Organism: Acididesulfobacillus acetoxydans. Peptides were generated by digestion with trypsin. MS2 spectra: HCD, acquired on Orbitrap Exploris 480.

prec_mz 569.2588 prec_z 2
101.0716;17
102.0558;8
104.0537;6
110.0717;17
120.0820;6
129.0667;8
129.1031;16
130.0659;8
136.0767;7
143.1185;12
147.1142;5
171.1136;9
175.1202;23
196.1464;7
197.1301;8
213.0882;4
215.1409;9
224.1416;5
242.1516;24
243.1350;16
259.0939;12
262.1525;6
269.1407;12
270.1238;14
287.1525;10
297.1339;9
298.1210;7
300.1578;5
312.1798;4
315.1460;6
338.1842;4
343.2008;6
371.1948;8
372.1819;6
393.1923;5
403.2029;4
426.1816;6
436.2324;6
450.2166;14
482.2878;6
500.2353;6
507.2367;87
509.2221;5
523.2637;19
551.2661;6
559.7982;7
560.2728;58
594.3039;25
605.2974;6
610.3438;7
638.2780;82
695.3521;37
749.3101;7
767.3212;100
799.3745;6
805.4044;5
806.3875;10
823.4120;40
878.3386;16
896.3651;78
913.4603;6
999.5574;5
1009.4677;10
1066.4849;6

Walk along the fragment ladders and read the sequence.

The precursor has m/z 569.2588 and charge 2+, which gives a neutral mass of 1136.503 Da.

Reading from the C-terminal end, the y series starts at water plus a proton (19.018):
y1 175.1202: +156.1024 = R
y2 262.1525: +87.0323 = S
y3 393.1923: +131.0398 = M
y4 450.2166: +57.0243 = G
y5 507.2367: +57.0201 = G
y6 638.2780: +131.0413 = M
y7 767.3212: +129.0432 = E
y8 896.3651: +129.0439 = E
Remaining mass between the last y ion and MH+: 241.15 = a gap, perhaps L/I + Q

Here is the b series, read from the N-terminus and starting from a proton (1.007):
b? 129.0667: +128.0594 = a gap, perhaps Q, or A + G
b? 242.1516: +113.0849 = L/I
b? 371.1948: +129.0432 = E
b? 500.2353: +129.0405 = E

Together the steps give [128.0594 Da]LEEMGGMSR, with each open stretch written as its mass. Mass does not tell L from I, so L stands for either.

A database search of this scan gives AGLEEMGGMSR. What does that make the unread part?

128.0594: AG, 128.059 by calculation
The peptide's calculated mass is 1136.495 Da.

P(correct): 99%
Ion assignments: 175.1202 (y1), 262.1525 (y2), 393.1923 (y3), 450.2166 (y4), 507.2367 (y5), 638.2780 (y6), 767.3212 (y7), 896.3651 (y8), 129.0667 (b2), 242.1516 (b3), 371.1948 (b4), 500.2353 (b5), 749.3101 (y7-H2O), 224.1416 (b3-H2O), 101.0716 (a2), 343.2008 (a4), 143.1185 (internal-GL-CO), 171.1136 (internal-GL), 215.1409 (internal-LE-CO), 243.1350 (internal-LE), 259.0939 (internal-EE), 300.1578 (internal-GLE), 372.1819 (internal-LEE), 102.0558 (E immonium), 104.0537 (M immonium)
Looks chimeric with: QWQTASFNR, charge 2, m/z 569.28; its peaks: 315.1460 (b2), 436.2324 (y3), 523.2637 (y4), 594.3039 (y5), 695.3521 (y6), 823.4120 (y7)